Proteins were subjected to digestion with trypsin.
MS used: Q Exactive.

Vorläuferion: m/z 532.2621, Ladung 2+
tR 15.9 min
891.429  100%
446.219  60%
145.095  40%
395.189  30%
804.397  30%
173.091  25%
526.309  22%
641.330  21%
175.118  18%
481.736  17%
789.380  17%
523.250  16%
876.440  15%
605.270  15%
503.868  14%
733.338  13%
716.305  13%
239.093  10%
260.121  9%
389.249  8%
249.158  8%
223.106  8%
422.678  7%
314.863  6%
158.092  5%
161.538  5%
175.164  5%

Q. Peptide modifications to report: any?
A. No reportable modification.

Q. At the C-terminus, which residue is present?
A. That is arginine (R).

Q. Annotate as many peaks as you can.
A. y1 +R 175.118, y3 +TI 389.249, y4 +H 526.309, y5 +D 641.330, y6 +Y 804.397, y7 +S 891.429, y7 2+ 446.219, y8 2+ +A 481.736, b2 +TA 173.091, b3 +S 260.121, y1-NH3 158.092, a2 145.095, precursor-H2O 2+ 523.250

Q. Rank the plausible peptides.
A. TASYDHTIR (secure, 99%)

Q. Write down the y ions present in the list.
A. y1, y3, y4, y5, y6, y7 and y8.

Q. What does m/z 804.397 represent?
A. Assignment for m/z 804.397: y6, i.e. the last 6 residues (YDHTIR), charge 1+.

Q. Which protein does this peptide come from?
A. Target of rapamycin complex subunit LST8-1 (LST8-1, Q9LV27), residues 10 to 18 (not unique: other genes encoding it, 1).